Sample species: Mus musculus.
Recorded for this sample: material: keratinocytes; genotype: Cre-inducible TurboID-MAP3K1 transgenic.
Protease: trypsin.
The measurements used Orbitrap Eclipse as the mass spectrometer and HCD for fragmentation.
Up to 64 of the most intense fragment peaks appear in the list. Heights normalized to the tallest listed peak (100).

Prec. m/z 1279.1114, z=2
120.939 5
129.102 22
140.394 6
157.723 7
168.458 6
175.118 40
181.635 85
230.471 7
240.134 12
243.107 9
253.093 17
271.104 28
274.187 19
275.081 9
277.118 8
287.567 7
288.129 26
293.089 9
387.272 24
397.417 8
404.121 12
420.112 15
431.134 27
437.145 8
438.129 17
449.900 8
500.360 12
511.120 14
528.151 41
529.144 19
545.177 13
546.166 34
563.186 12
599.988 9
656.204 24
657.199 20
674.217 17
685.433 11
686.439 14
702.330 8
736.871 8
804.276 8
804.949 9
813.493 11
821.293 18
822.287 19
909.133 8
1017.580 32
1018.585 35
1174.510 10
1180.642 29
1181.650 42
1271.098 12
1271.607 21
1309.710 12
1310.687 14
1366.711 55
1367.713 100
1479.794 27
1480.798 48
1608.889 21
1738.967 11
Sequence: (+27.99)-QNC(+57.02)DQFEKLGEYGFQNALIVR - fairly confident
Mass error: +0.6 ppm
Matched intensity: 56%
Backbone bonds with an ion: 16 of 20
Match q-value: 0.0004
Source protein: Albumin (ALB, P02769)
Position in protein: 413-433
Order not fixed by the main ion series: Q1-N2, E7-K8, G13-F14, N16-A17
Assignments:
175.12 → y1
274.19 → y2
387.27 → y3
500.36 → y4
685.43 → y6
813.49 → y7
1017.58 → y9
1180.64 → y10
1309.71 → y11
1366.71 → y12
1479.79 → y13
271.10 → b2
431.13 → b3
546.17 → b4
674.22 → b5
821.29 → b6
253.09 → b2-H2O
528.15 → b4-H2O
529.14 → b4-NH3
656.20 → b5-H2O
657.20 → b5-NH3
804.28 → b6-NH3
243.11 → a2
275.08 → internal-NC(+57.02)
277.12 → internal-FE
404.12 → internal-C(+57.02)DQ
1018.59 → y9 isotope
1181.65 → y10 isotope
1480.80 → y13 isotope